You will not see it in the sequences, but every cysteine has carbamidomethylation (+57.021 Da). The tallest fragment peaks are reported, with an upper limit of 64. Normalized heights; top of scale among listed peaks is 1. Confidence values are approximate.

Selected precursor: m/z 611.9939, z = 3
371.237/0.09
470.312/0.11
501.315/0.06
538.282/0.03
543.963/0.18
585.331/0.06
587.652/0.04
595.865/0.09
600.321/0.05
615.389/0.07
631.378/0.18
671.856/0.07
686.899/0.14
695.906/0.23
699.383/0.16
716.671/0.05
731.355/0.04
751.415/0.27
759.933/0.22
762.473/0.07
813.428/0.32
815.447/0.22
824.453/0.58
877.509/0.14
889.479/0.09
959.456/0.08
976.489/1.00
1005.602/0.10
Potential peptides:
- GEEQEAGKKDFIEILK | 99%
Mods: none | Error: +4.3 ppm | Intensity explained: 48% | Cleavages seen: 9 of 15 | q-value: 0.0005 | Order not fixed by the main ion series: G1-E2, G7-K8, F11-E13, I14-K16
Interpreted peaks: y6 (762.473), y7 (877.509), y8 (1005.602), y10(2+) (595.865), y11(2+) (631.378), y12(2+) (695.906), y13(2+) (759.933), y14(2+) (824.453), b13(2+) (731.355), y12-H2O(2+) (686.899), y13-NH3(2+) (751.415), y14-H2O(2+) (815.447)

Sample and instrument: The biological source of the sample is Arabidopsis thaliana. Experimental condition: strain: Col-0; time: 2.5 weeks growth; medium: soil, 16 hour photoperiod. Proteins were subjected to digestion with trypsin. The instrument used was Q Exactive.